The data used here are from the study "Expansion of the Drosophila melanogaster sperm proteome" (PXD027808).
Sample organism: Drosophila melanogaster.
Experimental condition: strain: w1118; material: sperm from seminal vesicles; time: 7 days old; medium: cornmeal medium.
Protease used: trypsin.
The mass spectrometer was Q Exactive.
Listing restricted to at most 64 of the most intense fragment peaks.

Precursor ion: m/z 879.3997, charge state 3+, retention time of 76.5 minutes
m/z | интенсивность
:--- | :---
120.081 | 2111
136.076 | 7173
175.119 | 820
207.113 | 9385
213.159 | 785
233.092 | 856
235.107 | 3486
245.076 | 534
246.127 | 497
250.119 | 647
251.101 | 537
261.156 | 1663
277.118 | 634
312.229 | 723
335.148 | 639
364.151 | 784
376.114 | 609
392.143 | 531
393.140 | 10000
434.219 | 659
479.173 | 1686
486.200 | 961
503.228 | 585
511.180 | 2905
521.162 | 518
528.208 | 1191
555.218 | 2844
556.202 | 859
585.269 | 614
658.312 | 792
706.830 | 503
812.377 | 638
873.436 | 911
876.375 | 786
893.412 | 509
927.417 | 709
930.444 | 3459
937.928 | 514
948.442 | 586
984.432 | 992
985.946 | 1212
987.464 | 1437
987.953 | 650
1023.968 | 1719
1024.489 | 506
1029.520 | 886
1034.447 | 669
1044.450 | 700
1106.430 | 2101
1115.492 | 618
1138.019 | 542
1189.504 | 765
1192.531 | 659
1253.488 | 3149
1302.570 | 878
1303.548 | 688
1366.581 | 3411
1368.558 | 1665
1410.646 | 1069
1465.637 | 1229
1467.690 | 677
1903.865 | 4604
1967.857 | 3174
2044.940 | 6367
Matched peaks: F immonium (120.081), a2 (207.113), b2 (235.107), y2 (261.156), b3 (364.151), int(FED) (392.143), b4 (479.173), y8 (873.436), y16++ (893.412), y9 (930.444), y18++ (987.464), y10 (1029.520), y22-H2O++ (1192.531), y13 (1410.646), y19 (2044.940)
Candidate: SFEDLATSFEVHDEVGPSEADINK (prob. 90%)
Molecular formula: C114H170N28O44
Theoretical neutral mass: 2635.1926 Da
Precursor error: -5.8 ppm
Share of listed intensity explained: 33%
Backbone bonds with an ion: 11 of 23
Source protein: Dynein heavy chain at 16F (Dhc16F, Q9VWZ3)
Position in protein: 413-436
Organism: Drosophila melanogaster
Neutral mass: 2635.177 Da
Stretches of unproven order: S1-F2, T7-S8, F9-V11, H12-E14, P17-I22, N23-K24